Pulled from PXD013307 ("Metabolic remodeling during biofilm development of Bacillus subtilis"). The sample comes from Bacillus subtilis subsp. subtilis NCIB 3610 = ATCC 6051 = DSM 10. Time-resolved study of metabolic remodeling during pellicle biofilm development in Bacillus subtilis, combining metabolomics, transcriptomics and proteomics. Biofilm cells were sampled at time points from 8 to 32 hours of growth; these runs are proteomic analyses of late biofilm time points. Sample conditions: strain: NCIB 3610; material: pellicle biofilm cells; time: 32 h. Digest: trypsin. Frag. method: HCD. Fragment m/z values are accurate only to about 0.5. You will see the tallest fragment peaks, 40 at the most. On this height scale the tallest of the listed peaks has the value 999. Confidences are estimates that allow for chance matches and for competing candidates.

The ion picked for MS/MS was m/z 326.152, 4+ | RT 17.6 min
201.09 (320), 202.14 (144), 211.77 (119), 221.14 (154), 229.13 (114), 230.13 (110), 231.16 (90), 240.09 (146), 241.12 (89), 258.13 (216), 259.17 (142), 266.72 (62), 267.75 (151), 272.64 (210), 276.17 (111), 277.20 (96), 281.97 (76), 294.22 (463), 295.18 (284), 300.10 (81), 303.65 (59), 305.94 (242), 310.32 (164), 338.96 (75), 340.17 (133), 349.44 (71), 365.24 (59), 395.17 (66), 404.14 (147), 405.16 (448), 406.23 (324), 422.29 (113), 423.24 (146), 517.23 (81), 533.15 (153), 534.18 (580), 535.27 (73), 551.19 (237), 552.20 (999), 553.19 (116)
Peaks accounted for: 294.22 y2 +FK | 395.17 y3 +T | 266.72 y4 2+ +H | 310.32 y5 2+ +S | 338.96 y6 2+ +G | 422.29 b3 +HM(ox)H | 211.77 b3 2+ | 240.09 b4 2+ +G | 276.17 y2-H2O
Possible identities: {"HM(ox)HGFGSHTFK": "very strong"}
Formula: C58H80N18O15S | Calculated monoisotopic mass: 1300.5771 Da | Source protein: Vegetative catalase (katA, P26901) | Protein positions: 190-200 | Taxon: Bacillus subtilis | Neutral mass: 1300.579 Da | Residues the ladder does not order: H1-H3, F10-K11